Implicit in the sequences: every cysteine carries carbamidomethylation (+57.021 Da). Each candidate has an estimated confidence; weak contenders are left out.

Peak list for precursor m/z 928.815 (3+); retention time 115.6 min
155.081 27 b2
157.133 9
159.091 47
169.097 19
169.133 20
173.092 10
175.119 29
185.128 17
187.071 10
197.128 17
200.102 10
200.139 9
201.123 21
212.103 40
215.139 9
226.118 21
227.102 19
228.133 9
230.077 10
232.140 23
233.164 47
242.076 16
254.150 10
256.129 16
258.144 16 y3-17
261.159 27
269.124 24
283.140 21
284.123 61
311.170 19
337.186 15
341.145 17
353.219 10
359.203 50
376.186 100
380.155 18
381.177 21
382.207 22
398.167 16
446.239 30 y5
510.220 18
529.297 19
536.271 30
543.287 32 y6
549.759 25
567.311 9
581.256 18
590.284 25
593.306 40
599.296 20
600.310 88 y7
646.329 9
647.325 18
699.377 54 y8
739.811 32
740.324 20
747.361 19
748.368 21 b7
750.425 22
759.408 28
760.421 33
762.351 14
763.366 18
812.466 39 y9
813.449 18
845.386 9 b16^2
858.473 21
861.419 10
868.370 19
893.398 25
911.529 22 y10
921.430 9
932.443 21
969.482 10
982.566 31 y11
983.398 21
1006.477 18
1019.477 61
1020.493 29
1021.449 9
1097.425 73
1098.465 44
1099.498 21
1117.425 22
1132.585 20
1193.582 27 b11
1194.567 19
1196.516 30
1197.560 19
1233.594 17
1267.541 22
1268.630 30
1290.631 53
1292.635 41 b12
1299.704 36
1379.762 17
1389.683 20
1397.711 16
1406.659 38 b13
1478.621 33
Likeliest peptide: GPDILHDCTIAVNPGEIAVIVGPNGAGK 90%
Modifications: only the fixed ones
Monoisotopic mass: 2783.4276 Da
Matched intensity: 19%
Source protein: Branched-chain amino acid ABC transporter, ATP-binding protein (SPO1937, Q5LS33)
Neutral mass: 2783.423 Da
Order not fixed by the main ion series: G1-P2, D3-D7, C8-A11, P14-E16, N24-K28

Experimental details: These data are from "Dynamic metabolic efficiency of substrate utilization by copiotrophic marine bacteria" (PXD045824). Species listed for the study: Alteromonas macleodii and Ruegeria pomeroyi DSS-3. Sample conditions: strain: DSS-3; material: cells; medium: acetate. enzyme=trypsin. Instrument: Orbitrap Fusion.